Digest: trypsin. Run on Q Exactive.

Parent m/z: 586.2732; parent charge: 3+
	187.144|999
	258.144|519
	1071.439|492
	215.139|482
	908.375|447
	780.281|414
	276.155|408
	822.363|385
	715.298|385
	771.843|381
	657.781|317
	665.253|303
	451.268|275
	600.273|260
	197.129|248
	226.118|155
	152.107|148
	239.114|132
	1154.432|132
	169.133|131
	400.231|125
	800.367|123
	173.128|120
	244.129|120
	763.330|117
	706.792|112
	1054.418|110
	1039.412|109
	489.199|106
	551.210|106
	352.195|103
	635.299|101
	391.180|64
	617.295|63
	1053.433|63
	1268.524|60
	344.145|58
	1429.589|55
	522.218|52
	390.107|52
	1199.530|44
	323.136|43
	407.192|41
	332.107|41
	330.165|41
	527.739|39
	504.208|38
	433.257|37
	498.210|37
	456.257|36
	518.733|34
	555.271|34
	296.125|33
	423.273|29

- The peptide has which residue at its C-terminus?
  K (lysine).

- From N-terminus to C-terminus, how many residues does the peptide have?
  Residues: 14.

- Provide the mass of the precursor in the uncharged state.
  1755.798 Da, obtained as 3 × (m/z − 1.00728).

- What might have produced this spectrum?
  1. LTLDDKYKDNC(+57.02)DEK	almost certain

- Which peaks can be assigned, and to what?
  a2 (187.144), b2-H2O (197.129), b2 (215.139), int DK (244.129), y2-H2O (258.144), y2 (276.155), int TLD (330.165), int LDD (344.145), int DNC(+57.02) (390.107), y3 (391.180), int DKY (407.192), int DDKY (522.218), y4 (551.210), y9²⁺ (600.273), y10²⁺ (657.781), y5 (665.253), y11-NH3²⁺ (706.792), y11²⁺ (715.298), y12-NH3²⁺ (763.330), y12²⁺ (771.843), y6 (780.281), y13²⁺ (822.363), y7 (908.375), y8-H2O (1053.433), y8-NH3 (1054.418), y8 (1071.439), y9 (1199.530), y11 (1429.589)

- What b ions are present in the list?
  b2.

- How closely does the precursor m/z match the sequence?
  The error is -0.4 ppm, given a calculated m/z of 586.2735.